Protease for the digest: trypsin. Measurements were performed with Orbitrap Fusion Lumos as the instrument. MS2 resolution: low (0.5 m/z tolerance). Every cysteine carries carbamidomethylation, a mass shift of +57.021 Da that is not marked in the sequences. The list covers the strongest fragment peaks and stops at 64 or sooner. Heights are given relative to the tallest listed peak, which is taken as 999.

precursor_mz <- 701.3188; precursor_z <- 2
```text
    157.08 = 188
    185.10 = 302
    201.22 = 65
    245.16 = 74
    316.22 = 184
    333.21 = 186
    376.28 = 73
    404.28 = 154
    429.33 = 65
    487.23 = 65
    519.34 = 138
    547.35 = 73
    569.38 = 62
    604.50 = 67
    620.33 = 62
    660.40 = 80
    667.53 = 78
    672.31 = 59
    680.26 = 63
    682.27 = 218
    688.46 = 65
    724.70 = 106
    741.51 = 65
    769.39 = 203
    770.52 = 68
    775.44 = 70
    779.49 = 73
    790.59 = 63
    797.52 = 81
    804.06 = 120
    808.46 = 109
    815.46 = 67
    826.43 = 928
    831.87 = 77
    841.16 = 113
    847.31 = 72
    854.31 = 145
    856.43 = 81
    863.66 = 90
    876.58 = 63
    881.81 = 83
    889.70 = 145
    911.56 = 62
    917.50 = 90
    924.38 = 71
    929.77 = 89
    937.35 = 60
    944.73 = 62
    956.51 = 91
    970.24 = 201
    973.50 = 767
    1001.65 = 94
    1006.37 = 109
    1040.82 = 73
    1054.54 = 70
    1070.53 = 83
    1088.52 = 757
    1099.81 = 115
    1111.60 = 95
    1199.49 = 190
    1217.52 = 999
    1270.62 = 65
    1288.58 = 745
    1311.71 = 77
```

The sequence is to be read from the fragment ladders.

With m/z 701.3188 and charge 2+, the precursor has a neutral mass of 1400.623 Da.

y series, C-terminal residue first, counted from water plus a proton (19.018):
y2 333.21: +314.19 = a gap that fits K/Q + W (order open)
y3 404.28: +71.07 = A
y4 519.34: +115.06 = D
y5 682.27: +162.93 = Y
y6 769.39: +87.12 = S
y7 826.43: +57.04 = G
y8 973.50: +147.07 = F
y9 1088.52: +115.02 = D
y10 1217.52: +129.00 = E
y11 1288.58: +71.06 = A
Delta (MH+ - last y): 113.05 = L/I

Stepping through the b ions from the N-terminus, beginning from a proton (1.007):
b2 185.10: +184.09 = a gap that fits A + L/I, or P + S (order open)
b4 429.33: +244.23 = a gap that fits D + E, or F + P, or L/I + M, or M(+15.99) + P (order open)

What the steps support is LAEDFGSYDA[gap 314.19]; they leave the rest open. I and L are not distinguished.

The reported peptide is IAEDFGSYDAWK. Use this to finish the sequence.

314.19 Da is WK, whose residues add up to 314.174.
Peptide mass: 1400.625 Da (calculated).

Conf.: secure, 99%
Labelled peaks: 157.08 is a2+, 185.10 is b2+, 316.22 is y2-NH3+, 333.21 is y2+, 376.28 is y6-H2O++, 404.28 is y3+, 429.33 is b4+, 487.23 is y8++, 519.34 is y4+, 682.27 is y5+, 769.39 is y6+, 770.52 is y6+ isotope, 808.46 is y7-H2O+, 826.43 is y7+, 956.51 is y8-NH3+, 973.50 is y8+, 1070.53 is y9-H2O+, 1088.52 is y9+, 1199.49 is y10-H2O+, 1217.52 is y10+, 1270.62 is y11-H2O+, 1288.58 is y11+